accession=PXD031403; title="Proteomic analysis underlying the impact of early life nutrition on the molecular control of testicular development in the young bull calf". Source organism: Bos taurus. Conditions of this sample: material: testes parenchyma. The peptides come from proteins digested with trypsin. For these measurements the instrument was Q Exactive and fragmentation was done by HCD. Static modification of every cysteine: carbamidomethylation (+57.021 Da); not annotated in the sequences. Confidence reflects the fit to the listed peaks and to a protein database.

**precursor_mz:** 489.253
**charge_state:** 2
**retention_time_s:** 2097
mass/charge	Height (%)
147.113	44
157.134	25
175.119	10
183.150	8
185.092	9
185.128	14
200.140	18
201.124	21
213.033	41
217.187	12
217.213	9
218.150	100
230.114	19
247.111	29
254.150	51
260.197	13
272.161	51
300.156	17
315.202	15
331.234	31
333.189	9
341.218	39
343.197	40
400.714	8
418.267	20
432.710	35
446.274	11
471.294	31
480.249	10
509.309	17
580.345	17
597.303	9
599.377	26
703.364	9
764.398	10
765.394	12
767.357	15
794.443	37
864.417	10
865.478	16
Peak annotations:
y1 +K: 147.113
y7: 767.357
y8 +P: 864.417
y8^2: 432.710
y7-CH4SO: 703.364
y8-CH4SO^2: 400.714
a2: 183.150
precursor-H2O^2: 480.249
Top candidate: IPSLADSM[Oxidation]K - 0.90
Molecular formula: C41H72N10O15S | Explained intensity: 15% | Bonds covered: 3 of 8 | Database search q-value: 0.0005 | From protein: Complement C3 (LOC528040, E1B805)
Further peaks fit a co-eluting peptide: LADVAPAPPK [z=2] - b2 185.128, b3 300.156, y3 341.218, y5 509.309, y6 580.345, y8 794.443, y9 865.478